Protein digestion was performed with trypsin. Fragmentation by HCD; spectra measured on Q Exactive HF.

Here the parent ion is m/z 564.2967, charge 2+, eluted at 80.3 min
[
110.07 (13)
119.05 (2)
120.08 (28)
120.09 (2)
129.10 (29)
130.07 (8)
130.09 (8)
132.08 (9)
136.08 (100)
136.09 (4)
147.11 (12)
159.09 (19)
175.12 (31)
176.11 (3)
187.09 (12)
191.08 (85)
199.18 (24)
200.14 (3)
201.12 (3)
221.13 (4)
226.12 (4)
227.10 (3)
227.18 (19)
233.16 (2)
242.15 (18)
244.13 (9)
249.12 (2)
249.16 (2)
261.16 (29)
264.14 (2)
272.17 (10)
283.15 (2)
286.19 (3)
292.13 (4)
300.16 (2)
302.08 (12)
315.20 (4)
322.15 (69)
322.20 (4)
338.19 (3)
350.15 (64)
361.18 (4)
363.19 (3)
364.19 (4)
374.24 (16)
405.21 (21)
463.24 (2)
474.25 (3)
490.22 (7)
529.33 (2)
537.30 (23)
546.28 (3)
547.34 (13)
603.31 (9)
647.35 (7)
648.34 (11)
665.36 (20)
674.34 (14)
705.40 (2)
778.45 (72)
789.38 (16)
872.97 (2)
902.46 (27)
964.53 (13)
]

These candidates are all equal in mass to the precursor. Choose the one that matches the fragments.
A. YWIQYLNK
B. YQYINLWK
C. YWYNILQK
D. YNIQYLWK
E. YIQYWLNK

A, i.e. YWIQYLNK. The number of matched b and y ions is 9 for A, 3 for B, 4 for C, 2 for D and 5 for E.

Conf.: confident, 99%
Peaks accounted for:
136.08	immonium Y
778.45	y6
322.15	a2
350.15	b2
129.10	y1-H2O
261.16	y2
537.30	y4
405.21	int. IQY
665.36	y5
159.09	immonium W
242.15	int. IQ
374.24	y3
964.53	y7
147.11	y1
648.34	y5-NH3
244.13	y2-NH3
130.09	y1-NH3
292.13	int. QY
474.25	y7-NH3(2+)
463.24	b3